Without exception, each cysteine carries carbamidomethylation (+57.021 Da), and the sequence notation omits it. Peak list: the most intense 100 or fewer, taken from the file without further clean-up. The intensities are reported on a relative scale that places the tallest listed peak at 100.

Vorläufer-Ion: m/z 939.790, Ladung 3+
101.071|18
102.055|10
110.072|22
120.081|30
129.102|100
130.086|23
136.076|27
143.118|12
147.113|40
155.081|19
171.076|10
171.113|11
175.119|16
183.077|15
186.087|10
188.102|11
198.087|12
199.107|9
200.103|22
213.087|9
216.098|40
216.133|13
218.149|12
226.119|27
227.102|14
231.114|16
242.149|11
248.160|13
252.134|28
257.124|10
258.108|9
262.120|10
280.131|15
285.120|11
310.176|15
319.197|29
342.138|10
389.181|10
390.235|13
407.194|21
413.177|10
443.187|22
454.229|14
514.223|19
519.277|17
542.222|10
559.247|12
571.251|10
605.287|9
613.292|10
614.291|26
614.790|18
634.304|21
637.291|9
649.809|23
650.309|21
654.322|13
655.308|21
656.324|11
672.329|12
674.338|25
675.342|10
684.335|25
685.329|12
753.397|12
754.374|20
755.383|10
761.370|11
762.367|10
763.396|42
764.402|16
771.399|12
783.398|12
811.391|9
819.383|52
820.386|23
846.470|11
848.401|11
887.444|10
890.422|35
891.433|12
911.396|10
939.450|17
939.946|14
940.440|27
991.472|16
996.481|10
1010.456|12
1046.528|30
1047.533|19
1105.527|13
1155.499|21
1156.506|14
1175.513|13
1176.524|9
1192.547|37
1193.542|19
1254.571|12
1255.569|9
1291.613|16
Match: NTGSAQLVGLAQEN(+0.98)AAVSNTAGQDEATAK
Probability correct: 55%
Other contenders: NTGSAQLVGLAQ(+0.98)ENAAVSNTAGQDEATAK (35%)
These differ only in where the modification sits.
Species: Homo sapiens
Measured neutral mass: 2816.348 Da
Ion assignments (best match): 129.102 y1-H2O, 819.383 y8, 147.113 y1, 216.098 b2, 1192.547 y12, 890.422 y9, 319.197 y3, 130.086 y1-NH3, 820.386 y8 iso1, 634.304 y6, 655.308 b7-NH3, 754.374 b8-NH3, 1193.542 y12 iso1, 101.071 immonium Q, 519.277 y5, 991.472 y10, 1291.613 y13, 654.322 b7-H2O, 1175.513 y12-NH3, 390.235 y4, 559.247 b6, 672.329 b7, 218.149 y2, 771.399 b8, 891.433 y9 iso1, 198.087 b2-H2O, 242.149 GLA internal, 188.102 a2, 542.222 b6-NH3, 755.383 b8-NH3 iso1, 102.055 immonium E, 257.124 AGQ internal, 342.138 b4-H2O, 413.177 b5-H2O, 811.391 b9-NH3, 258.108 N(+0.98)AA internal, 1176.524 y12-NH3 iso1

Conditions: The analysed material came from Homo sapiens. Sample conditions: strain: ZR-75-1; material: cultured breast cancer cells; health: breast carcinoma cell line; method: label-free LC-MS/MS, Q Exactive. The proteins were cleaved with trypsin. Note that fragmentation was by HCD.